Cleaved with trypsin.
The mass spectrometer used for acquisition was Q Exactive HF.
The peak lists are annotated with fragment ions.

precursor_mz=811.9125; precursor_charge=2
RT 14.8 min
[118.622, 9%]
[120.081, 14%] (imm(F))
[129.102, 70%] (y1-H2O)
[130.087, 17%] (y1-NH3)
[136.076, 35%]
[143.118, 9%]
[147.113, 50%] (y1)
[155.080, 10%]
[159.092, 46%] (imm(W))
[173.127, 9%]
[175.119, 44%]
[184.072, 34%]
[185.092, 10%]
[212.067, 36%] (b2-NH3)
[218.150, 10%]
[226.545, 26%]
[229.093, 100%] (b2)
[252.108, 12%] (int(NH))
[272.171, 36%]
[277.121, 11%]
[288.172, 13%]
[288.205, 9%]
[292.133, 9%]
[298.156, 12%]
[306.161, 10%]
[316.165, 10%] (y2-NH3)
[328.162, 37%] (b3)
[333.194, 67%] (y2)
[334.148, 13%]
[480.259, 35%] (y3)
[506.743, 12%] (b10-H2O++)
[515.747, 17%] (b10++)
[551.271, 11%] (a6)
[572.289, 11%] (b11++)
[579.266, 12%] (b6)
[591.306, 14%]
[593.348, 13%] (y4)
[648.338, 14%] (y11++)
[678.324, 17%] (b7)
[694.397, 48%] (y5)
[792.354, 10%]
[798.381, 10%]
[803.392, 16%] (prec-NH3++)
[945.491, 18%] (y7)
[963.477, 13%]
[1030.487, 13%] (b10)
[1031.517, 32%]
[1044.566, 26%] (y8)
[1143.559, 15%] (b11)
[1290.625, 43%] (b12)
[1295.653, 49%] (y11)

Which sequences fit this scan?
NNVGGHVNHTLFWK
Reliability: almost certain
Also possible: nothing close

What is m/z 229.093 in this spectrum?
The peak at m/z 229.093 is b2: the first 2 residues (NN), charge 1+.